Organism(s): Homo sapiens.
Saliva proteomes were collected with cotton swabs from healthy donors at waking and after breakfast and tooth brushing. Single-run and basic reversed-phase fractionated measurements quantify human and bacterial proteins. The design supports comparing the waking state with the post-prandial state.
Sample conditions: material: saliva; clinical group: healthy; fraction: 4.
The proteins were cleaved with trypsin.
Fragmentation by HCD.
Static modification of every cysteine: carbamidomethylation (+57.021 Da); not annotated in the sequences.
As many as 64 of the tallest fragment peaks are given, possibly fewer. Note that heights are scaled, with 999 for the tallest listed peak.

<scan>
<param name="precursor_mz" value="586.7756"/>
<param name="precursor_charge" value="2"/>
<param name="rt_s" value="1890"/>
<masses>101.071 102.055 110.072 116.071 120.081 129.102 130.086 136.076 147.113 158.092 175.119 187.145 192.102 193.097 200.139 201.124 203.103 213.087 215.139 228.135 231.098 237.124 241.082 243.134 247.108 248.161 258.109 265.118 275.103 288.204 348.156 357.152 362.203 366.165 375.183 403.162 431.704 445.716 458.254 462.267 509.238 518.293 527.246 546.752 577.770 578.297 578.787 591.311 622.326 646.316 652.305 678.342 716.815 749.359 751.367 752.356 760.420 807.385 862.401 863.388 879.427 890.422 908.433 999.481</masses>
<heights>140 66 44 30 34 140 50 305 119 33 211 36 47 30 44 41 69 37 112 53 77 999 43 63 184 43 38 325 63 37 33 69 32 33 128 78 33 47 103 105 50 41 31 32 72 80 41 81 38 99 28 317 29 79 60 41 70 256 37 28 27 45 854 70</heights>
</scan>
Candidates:
#1 TYTESQ[Deamidated]SSLR, 99%
Mods: deamidation on Q6
Formula: C48H77N13O21
Calculated mass: 1171.5357 Da
Precursor mass error: +0.8 ppm
Backbone bonds with an ion: 7 of 9
Protein: PDZ and LIM domain protein 2 (PDLIM2, Q96JY6)
Organism: Homo sapiens
Precursor neutral mass: 1171.537 Da
Order taken from the database: T1-Y2
Identified fragments:
ion	m/z
a_2	237.124
y_8	908.433
b_2	265.118
y_6	678.342
imm(Y)	136.076
y_7	807.385
y_1	175.119
b_2-H2O	247.108
y_4	462.267
y_5	591.311
TE internal	231.098
precursor-H2O^2	577.770
TE-CO internal	203.103
imm(E)	102.055
y_8-H2O^2	445.716
y_8-H2O	890.422
SL internal	201.124
TE-H2O internal	213.087
y_2	288.204
b_3	366.165
y_1-NH3	158.092
b_3-H2O	348.156
y_9-H2O^2	527.246